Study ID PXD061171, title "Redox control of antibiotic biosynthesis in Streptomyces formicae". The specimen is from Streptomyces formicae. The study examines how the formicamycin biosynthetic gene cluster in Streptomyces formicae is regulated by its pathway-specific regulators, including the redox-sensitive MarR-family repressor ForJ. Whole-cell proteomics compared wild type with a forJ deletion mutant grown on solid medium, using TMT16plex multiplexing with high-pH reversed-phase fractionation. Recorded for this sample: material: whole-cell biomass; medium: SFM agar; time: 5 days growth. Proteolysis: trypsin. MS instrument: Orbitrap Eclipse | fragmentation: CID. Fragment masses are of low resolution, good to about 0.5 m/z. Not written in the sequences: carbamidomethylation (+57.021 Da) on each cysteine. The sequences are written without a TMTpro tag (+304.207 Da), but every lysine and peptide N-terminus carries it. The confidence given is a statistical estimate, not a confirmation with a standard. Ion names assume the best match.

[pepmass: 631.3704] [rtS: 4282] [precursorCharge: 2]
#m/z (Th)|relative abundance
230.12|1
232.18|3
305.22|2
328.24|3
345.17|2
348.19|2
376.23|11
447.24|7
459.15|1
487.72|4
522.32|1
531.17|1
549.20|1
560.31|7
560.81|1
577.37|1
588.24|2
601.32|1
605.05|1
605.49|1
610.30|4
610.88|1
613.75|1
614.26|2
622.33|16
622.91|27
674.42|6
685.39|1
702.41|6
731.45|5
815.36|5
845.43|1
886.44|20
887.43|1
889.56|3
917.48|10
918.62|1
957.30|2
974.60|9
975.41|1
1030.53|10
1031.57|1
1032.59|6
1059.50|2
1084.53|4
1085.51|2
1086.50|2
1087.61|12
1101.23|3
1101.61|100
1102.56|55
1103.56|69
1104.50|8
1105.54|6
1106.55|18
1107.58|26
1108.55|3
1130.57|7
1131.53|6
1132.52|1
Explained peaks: 345.17 -> y(3) +GIR; 588.24 -> y(5) +GW; 702.41 -> y(6) +N; 815.36 -> y(7) +L; 886.44 -> y(8) +A; 376.23 -> b(1) +A; 447.24 -> b(2) +A; 560.31 -> b(3) +L; 674.42 -> b(4) +N; 731.45 -> b(5) +G; 917.48 -> b(6) +W; 974.60 -> b(7) +G; 1087.61 -> b(8) +I; 328.24 -> y(3)-NH3; 348.19 -> a(1); 889.56 -> a(6); 622.33 -> p-H2O^2; 887.43 -> y(8)+i; 918.62 -> b(6)+i; 975.41 -> b(7)+i
Proposed sequence: AALNGWGIR
ID confidence: 0.99
PTMs: only the fixed ones
Molecular formula: C51[13C]7H93N15[15N]2O14
Calculated monoisotopic mass: 1260.7263 Da
Mass error: -0.1 ppm
Bonds covered: 8 of 8
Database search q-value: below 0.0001
Protein: Serine phosphatase RsbU, regulator of sigma subunit (KY5_6159, A0A291QI28)
Residues: 10-18
Taxon: Streptomyces formicae
Neutral mass: 1260.726 Da
Order taken from the database: none